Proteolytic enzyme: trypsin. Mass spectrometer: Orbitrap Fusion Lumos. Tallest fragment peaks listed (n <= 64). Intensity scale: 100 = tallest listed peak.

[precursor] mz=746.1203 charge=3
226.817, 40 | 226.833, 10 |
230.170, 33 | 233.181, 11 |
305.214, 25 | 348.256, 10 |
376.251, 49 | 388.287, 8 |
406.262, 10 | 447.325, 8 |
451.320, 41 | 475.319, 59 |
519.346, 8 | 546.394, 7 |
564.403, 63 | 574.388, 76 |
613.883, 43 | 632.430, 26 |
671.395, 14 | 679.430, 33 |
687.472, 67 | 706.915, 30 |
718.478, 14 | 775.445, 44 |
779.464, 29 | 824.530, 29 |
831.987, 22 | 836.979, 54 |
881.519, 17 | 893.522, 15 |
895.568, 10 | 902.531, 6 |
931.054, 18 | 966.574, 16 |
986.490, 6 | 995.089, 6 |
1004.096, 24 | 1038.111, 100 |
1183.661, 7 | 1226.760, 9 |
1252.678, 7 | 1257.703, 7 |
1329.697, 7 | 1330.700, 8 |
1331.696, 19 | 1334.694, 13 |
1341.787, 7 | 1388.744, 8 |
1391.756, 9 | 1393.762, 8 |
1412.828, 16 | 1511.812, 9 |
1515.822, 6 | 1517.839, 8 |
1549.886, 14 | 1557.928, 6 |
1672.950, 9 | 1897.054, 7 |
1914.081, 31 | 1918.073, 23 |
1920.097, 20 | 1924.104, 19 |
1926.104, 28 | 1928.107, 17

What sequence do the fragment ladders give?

Since the precursor at m/z 746.1203 has charge 3+, its neutral mass is 2235.339 Da.

y ladder as read from the C-terminus, with water plus a proton (19.018) as the base:
y1 451.320: +432.302 = K(+304.21)
y2 564.403: +113.083 = L/I
y3 679.430: +115.027 = D
y5 1226.760: +547.330 = a mass that would fit D + K(+304.21)
y6 1341.787: +115.027 = D
y7 1412.828: +71.041 = A
y8 1549.886: +137.058 = H
From the last y ion to the whole peptide (MH+): 686.46 = a gap that this step does not resolve

b ladder (N-terminus first), start = proton (1.007):
b1 376.251: +375.244 = A with the terminal +304.21
b2 475.319: +99.068 = V
b3 574.388: +99.069 = V
b4 687.472: +113.084 = L/I
b5 824.530: +137.058 = H
b6 895.568: +71.038 = A
b? 1557.928: +662.360 = a gap that this step does not resolve
b? 1672.950: +115.022 = D
The gap from the last b ion to the whole peptide (MH+, less water) is 545.39, which corresponds to a mass that would fit K(+304.21) + L/I

Result: [+304.2071]-AVVLHAD[547.330]DLK[+304.2071], incomplete where a mass is shown. L = Leu or Ile.

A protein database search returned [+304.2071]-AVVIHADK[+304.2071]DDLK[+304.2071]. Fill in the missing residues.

Gap 547.330 -> K[+304.2071]D (547.329)
The peptide's calculated mass is 2235.341 Da.

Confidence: 99%
Peaks accounted for: whole tag (305.21) | a1 (348.26) | b1 (376.25) | a2 (447.33) | y1 (451.32) | b2 (475.32) | a3 (546.39) | y2 (564.40) | b3 (574.39) | y5++ (613.88) | y6++ (671.40) | y3 (679.43) | b4 (687.47) | y7++ (706.92) | y8++ (775.45) | b9++ (779.46) | b5 (824.53) | y9++ (831.99) | b10++ (836.98) | y10++ (881.52) | b11++ (893.52) | b6 (895.57) | y11++ (931.05) | y5 (1226.76) | y6 (1341.79) | y7 (1412.83) | y8 (1549.89) | b9 (1557.93) | b10 (1672.95)